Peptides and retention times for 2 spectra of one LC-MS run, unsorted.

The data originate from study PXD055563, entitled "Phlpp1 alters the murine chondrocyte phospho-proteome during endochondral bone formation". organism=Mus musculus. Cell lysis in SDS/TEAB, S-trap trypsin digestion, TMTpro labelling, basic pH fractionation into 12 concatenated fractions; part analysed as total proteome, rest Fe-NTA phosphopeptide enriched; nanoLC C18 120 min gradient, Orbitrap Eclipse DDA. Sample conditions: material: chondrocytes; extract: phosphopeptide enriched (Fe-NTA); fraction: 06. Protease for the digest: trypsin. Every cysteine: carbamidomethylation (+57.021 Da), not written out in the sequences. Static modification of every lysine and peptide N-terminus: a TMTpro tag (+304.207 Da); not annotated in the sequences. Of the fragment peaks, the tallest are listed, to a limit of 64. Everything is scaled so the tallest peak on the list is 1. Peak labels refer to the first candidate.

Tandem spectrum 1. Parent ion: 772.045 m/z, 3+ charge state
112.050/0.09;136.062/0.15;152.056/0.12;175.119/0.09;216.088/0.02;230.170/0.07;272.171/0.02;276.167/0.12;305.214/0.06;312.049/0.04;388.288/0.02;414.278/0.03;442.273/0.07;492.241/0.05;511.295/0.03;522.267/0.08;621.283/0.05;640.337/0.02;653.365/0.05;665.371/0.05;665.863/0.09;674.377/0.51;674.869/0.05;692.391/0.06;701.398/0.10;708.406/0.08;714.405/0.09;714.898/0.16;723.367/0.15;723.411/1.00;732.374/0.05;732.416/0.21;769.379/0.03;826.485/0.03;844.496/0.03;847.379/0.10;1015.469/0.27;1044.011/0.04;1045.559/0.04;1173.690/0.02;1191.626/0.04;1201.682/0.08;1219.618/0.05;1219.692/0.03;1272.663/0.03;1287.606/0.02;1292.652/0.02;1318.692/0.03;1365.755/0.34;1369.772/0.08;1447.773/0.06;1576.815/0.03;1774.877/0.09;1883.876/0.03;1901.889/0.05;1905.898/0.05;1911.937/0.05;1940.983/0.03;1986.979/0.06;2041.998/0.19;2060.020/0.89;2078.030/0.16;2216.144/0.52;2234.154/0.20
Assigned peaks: 175.119 is y1 | 276.167 is y2 | 492.241 is y4 | 621.283 is y5 | 847.379 is y7 | 1015.469 is y9 | 1447.773 is y10 | 1576.815 is y11 | 442.273 is b1 | 1774.877 is y13-H3PO4 | 511.295 is b2-H3PO4 | 640.337 is b3-H3PO4 | 769.379 is b4-H3PO4 | 1201.682 is b5-H3PO4 | 1369.772 is b7-H3PO4 | 1940.983 is b12-H3PO4 | 414.278 is a1 | 305.214 is cleaved tag
Best hit: HS[Phospho]EEKPAPEESETR - 99%
Retention time: 35.9 min

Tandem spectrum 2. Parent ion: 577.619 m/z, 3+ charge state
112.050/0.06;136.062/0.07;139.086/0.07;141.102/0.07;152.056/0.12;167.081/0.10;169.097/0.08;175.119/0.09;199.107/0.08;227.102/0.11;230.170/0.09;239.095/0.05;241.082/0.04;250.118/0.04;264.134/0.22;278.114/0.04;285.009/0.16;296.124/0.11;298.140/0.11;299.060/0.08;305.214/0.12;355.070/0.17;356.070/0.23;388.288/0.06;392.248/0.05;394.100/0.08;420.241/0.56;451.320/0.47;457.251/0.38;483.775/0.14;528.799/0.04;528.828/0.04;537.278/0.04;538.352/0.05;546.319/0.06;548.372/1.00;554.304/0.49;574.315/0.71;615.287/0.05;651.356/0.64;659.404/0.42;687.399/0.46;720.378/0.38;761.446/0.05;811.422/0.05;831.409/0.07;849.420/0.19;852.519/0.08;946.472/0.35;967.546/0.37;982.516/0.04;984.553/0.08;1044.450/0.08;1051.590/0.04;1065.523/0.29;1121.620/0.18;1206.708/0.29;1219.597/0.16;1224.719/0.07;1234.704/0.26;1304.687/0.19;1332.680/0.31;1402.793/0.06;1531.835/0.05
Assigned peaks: 175.119 is y1 | 457.251 is y4 | 554.304 is y5 | 651.356 is y6 | 1044.450 is y9 | 420.241 is b1 | 574.315 is b3 | 687.399 is b4 | 537.278 is y5-NH3 | 720.378 is y7-H3PO4 | 849.420 is y8-H3PO4 | 946.472 is y9-H3PO4 | 982.516 is b7-H3PO4 | 392.248 is a1 | 546.319 is a3 | 659.404 is a4 | 394.100 is internal-PES[Phospho] | 305.214 is cleaved tag
Best hit: DPGLPES[Phospho]PPPGQR - 99%
Retention time: 59.4 min